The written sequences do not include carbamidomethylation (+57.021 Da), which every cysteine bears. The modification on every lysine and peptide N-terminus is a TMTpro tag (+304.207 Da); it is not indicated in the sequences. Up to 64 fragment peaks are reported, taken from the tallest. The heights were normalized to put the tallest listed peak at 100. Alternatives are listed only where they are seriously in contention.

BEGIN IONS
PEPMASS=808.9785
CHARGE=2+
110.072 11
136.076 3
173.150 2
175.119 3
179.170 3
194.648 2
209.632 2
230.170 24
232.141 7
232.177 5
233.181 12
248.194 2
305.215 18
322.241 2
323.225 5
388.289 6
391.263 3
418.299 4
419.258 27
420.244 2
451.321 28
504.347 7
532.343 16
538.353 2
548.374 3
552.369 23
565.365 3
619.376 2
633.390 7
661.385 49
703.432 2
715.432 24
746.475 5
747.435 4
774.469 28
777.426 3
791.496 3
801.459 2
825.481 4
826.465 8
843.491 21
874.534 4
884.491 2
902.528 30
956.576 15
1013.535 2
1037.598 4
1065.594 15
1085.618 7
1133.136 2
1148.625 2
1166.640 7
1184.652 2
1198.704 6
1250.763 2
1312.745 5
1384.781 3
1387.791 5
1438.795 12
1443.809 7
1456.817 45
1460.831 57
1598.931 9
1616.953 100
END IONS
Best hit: NLEIQYTK [high]
Molecular formula: C61[13C]14H123N13[15N]4O21; Theoretical neutral mass: 1615.9431 Da; Precursor error: -0.4 ppm; Bond coverage: 7 of 7; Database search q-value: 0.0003; Source protein: Aldehyde dehydrogenase (ALDH1A3, A0A9F2NAM5); Organism: Python bivittatus
Annotation: 451.321 y1, 552.369 y2, 715.432 y3, 843.491 y4, 956.576 y5, 1085.618 y6, 1198.704 y7, 419.258 b1, 532.343 b2, 661.385 b3, 774.469 b4, 902.528 b5, 1065.594 b6, 1166.640 b7, 825.481 y4-H2O, 826.465 y4-NH3, 1148.625 b7-H2O, 391.263 a1, 504.347 a2, 633.390 a3, 746.475 a4, 874.534 a5, 1037.598 a6, 1616.953 parent, 136.076 immonium Y, 305.215 intact tag

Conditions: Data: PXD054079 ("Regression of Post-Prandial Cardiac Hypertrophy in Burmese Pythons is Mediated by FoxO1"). Organism: Python bivittatus. Sample conditions: material: heart ventricle tissue; mixed: pooled feeding timepoints (TMT multiplex). Proteins were subjected to digestion with trypsin. The instrument in this experiment was Q Exactive HF-X. The software merged each recognised isotope cluster into one peak at charge 1.